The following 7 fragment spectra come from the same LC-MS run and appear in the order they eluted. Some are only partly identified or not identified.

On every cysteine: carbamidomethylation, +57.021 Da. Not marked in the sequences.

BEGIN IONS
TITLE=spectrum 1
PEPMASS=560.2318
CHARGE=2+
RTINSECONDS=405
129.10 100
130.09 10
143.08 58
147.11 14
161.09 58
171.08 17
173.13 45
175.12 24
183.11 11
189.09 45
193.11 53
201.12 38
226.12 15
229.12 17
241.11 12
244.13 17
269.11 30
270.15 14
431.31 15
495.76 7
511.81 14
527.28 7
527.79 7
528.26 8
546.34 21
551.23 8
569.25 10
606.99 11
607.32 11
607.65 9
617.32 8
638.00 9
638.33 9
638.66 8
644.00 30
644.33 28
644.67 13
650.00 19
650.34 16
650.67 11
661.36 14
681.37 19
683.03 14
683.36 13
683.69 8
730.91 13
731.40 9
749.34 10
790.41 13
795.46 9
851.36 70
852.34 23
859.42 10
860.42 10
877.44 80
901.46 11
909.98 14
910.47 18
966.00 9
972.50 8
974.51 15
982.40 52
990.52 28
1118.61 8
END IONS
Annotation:
y1	175.12
a2	241.11
b2	269.11
precursor-18^2	551.23
y7	851.36
y8	982.40
Candidate peptides:
* HMSEEMAER	high

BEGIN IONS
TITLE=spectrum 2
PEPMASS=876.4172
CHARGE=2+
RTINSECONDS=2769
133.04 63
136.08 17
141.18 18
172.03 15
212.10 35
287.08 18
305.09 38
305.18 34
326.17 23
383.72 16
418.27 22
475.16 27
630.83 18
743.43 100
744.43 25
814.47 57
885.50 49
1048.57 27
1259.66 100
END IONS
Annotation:
imm. C(cam)	133.04
imm. Y	136.08
PN internal	212.10
SCG-18 internal	287.08
SCG internal	305.09
y3	305.18
PEV internal	326.17
y4	418.27
b5-18	475.16
y7	743.43
y8	814.47
y9	885.50
y10	1048.57
y12	1259.66
Candidate peptides:
* TSCGSPNYAAPEVISAK	high

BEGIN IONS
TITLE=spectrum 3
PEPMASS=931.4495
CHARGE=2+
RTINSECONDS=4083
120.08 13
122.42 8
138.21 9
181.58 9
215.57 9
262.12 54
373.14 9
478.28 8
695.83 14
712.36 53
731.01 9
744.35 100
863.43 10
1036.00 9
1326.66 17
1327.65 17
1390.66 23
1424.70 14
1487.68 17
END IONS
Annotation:
imm. F	120.08
b2	262.12
y12^2	695.83
y13-64^2	712.36
y13^2	744.35
y12	1390.66
y13	1487.68
Candidate peptides:
* FNLPPGVM[+15.9949]EHFETATR	low

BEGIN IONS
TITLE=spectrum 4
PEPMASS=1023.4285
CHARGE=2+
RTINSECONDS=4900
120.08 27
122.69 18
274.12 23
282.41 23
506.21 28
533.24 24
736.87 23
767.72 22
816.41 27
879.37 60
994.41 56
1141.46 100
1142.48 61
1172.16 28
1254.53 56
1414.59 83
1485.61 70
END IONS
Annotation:
imm. F	120.08
CL internal	274.12
y4	506.21
y8	879.37
y9	994.41
y10	1141.46
y11	1254.53
y12	1414.59
y13	1485.61
Candidate peptides:
* TGECLACLFDTSGQNCGR	high

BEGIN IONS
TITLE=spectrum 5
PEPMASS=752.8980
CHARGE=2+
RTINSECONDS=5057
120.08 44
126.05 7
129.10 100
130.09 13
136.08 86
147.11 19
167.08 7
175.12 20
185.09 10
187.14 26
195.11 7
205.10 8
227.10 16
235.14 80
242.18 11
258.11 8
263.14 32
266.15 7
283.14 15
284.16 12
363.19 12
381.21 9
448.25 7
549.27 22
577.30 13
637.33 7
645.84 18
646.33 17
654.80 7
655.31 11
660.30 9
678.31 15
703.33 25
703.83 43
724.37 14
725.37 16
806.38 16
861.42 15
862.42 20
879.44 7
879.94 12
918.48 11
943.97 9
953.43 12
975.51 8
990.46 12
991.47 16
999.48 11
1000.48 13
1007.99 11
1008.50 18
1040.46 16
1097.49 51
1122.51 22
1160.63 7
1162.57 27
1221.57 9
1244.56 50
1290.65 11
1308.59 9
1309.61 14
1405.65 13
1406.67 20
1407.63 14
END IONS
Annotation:
y1-18	129.10
y1-17	130.09
y1	147.11
a2	187.14
y5	577.30
y11-17^2	637.33
y11^2	645.84
y8	918.48
y10	1162.57
y11	1290.65
Candidate peptides:
* TLKDELEVIEGMK	high

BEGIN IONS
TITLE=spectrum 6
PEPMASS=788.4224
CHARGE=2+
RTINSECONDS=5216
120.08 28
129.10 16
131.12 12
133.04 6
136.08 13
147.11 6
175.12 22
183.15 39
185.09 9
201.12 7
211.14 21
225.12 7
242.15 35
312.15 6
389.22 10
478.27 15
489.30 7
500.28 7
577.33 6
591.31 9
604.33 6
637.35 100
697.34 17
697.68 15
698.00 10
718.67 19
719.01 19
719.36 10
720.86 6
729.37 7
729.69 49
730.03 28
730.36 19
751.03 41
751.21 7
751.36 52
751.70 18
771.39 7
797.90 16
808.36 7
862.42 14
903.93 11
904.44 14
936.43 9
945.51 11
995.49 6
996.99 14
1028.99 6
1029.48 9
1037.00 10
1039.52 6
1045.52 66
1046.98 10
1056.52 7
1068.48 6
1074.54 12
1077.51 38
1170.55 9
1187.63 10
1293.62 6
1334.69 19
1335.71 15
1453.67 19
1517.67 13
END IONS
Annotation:
imm. F	120.08
y1-18	129.10
y1	147.11
b2-17	225.12
b2	242.15
b3	389.22
y4	489.30
y5	604.33
y8	945.51
y9-18	1056.52
y9	1074.54
y10	1187.63
y11	1334.69
Candidate peptides:
* IQFLENNLDQLTK	high

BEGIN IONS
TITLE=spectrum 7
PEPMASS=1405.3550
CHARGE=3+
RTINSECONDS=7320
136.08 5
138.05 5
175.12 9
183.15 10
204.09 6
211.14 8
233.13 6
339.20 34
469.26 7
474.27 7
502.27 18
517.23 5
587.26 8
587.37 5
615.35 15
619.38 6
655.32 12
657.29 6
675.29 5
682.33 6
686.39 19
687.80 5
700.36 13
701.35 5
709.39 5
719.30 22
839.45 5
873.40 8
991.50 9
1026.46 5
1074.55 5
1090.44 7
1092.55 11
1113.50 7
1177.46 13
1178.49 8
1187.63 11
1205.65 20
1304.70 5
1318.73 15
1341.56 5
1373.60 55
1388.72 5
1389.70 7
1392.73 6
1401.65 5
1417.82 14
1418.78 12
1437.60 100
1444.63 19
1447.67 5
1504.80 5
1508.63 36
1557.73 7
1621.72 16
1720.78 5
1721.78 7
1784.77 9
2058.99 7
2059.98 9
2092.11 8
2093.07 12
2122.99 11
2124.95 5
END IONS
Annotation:
imm. Y	136.08
y1	175.12
PL-28 internal	183.15
PL internal	211.14
PLQ internal	339.20
PLQY internal	502.27
b6	587.26
PLQYL internal	615.35
b7-18	682.33
PLQYLA internal	686.39
b7	700.36
b13^2	709.39
y12^2	719.30
y7	873.40
b9	991.50
b10-18	1074.55
y9	1090.44
b10	1092.55
y10	1177.46
b11-18	1187.63
b11	1205.65
b12	1318.73
b13	1417.82
y12	1437.60
b14	1504.80
y13	1508.63
y14	1621.72
y15	1784.77
b21	2092.11
y18	2122.99
Candidate peptides:
* LTDADAIKYTIIVSATASDAAPLQYLAPYSGCAMGEYFR	high

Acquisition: Digested with trypsin. MS instrument: Q Exactive HF.